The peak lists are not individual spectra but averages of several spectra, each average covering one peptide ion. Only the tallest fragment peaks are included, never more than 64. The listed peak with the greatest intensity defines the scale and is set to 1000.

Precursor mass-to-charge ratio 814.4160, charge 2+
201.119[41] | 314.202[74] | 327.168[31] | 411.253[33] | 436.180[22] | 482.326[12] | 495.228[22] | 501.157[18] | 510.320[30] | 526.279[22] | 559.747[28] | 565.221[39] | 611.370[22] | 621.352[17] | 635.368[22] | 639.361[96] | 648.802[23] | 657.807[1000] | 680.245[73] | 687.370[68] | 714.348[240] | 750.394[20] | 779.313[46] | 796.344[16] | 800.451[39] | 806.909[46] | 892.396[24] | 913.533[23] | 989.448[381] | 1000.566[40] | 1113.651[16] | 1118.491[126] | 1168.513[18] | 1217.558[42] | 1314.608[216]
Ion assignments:
y3 +C(cam)EK: 436.180
y4 +E: 565.221
y5 +D: 680.245
y6 +V: 779.313
y7 +L: 892.396
y8 +P: 989.448
y8++: 495.228
y9 +E: 1118.491
y9++: 559.747
y10 +V: 1217.558
y11 +P: 1314.608
y11++: 657.807
y12++ +L: 714.348
b2 +SL: 201.119
b3 +L: 314.202
b4 +P: 411.253
b5 +V: 510.320
b6 +E: 639.361
y11-H2O++: 648.802
b6-H2O: 621.352
a5: 482.326
a6: 611.370
internal-PVEPLV: 635.368
Candidate sequences:
#1 SLLPVEPLVDEC(cam)EK: 99%
Mods: carbamidomethylation on C12
Molecular formula: C71H118N16O25S
Calculated monoisotopic mass: 1626.8175 Da
Order taken from the database: S1-L2, C12-K14

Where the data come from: The origin of the sample is Zea mays. The method of fragmentation was CID.